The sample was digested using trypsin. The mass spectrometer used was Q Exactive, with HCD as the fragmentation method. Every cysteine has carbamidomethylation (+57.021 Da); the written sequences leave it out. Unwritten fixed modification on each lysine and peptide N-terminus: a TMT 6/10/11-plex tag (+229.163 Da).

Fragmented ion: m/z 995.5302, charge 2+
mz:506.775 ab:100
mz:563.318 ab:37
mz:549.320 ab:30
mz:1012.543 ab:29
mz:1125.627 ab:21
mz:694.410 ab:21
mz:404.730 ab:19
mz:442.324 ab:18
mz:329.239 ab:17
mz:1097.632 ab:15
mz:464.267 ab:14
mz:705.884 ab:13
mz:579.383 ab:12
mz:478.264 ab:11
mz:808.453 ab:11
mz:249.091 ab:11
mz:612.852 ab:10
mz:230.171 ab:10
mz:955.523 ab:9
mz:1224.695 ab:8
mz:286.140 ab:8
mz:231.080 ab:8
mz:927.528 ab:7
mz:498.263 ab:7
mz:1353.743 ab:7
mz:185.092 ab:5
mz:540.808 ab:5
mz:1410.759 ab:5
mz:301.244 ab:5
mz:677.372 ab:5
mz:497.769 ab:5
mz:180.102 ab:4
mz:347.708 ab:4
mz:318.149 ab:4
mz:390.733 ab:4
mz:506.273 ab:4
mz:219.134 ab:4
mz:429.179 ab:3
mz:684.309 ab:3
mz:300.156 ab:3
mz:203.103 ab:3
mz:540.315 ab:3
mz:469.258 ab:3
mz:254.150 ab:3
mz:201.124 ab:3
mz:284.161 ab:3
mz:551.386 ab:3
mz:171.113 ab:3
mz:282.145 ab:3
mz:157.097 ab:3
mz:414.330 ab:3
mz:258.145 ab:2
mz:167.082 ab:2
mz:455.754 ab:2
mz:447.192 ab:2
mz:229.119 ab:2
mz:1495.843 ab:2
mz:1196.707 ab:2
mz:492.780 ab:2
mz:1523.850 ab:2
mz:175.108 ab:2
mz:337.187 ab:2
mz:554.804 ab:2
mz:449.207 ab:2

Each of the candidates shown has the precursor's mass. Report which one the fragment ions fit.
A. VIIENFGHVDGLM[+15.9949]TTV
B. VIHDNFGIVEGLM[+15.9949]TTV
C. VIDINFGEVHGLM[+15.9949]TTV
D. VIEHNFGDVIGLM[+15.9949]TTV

B, that is, VIHDNFGIVEGLM[+15.9949]TTV.

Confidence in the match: very strong, 99%
Peak identities:
171.113	int GI
175.108	int TT-CO
185.092	int TT-H2O
201.124	y2-H2O
203.103	int TT
219.134	y2
229.119	int VE
230.171	intact tag
231.080	int M[+15.9949]T-H2O
249.091	int M[+15.9949]T
282.145	int EGL-H2O
286.140	int VEG
300.156	int EGL
301.244	a1
318.149	int GLM[+15.9949]
329.239	b1
414.330	a2
442.324	b2
447.192	int EGLM[+15.9949]
449.207	y4-H2O
551.386	a3
554.804	b8-NH3++
563.318	b8++
579.383	b3
612.852	b9++
677.372	b10++
694.410	b4
705.884	b11++
808.453	b5
927.528	a6
955.523	b6
1012.543	b7
1097.632	a8
1125.627	b8
1196.707	a9
1224.695	b9
1353.743	b10
1410.759	b11
1495.843	a12
1523.850	b12